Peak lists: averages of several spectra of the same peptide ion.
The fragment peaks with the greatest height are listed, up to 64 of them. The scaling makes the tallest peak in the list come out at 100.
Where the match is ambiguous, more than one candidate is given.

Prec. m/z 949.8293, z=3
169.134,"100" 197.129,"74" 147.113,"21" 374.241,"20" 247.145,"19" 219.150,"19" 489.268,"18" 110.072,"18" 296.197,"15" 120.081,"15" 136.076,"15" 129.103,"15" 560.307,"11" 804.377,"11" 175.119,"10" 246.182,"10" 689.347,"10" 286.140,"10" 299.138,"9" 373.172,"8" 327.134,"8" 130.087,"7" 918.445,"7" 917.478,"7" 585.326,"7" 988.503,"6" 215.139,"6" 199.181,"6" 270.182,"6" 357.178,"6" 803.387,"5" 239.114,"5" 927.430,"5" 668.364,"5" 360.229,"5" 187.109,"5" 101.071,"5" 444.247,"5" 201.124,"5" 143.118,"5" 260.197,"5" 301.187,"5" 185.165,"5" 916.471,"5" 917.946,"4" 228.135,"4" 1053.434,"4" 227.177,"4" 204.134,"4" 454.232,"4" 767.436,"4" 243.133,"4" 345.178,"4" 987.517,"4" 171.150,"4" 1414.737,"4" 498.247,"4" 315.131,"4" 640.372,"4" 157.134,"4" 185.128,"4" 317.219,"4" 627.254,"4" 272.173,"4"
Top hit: PVVSDGLVLIHTSN[+0.9840]GQLQALN[+0.9840]EADGAVK, 98%
Calculated mass: 2846.4662 Da | Matched intensity: 67% | Bond coverage: 15 of 27 | Taxon: Escherichia coli
Peak annotations: {"101.071": "Imm-Q", "110.072": "Imm-H", "129.103": "y1-H2O+", "130.087": "y1-NH3+", "147.113": "y1+", "157.134": "internal-AL-CO", "169.134": "a2+", "185.128": "internal-AL", "187.109": "internal-VS", "197.129": "b2+", "199.181": "internal-LI-CO", "227.177": "internal-LI", "228.135": "internal-GAV", "239.114": "internal-HT", "246.182": "y2+", "270.182": "internal-GLV", "286.140": "internal-DGL", "296.197": "b3+", "315.131": "internal-ADGA", "317.219": "y3+", "345.178": "y7++", "373.172": "internal-SDGL", "374.241": "y4+", "489.268": "y5+", "560.307": "y6+", "640.372": "a7+", "668.364": "b7+", "689.347": "y7+", "767.436": "b8+", "804.377": "y8+", "917.478": "y27+++", "988.503": "y10+", "1414.737": "y14+"}

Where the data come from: Taxon: Escherichia coli. The spectra were recorded with HCD fragmentation.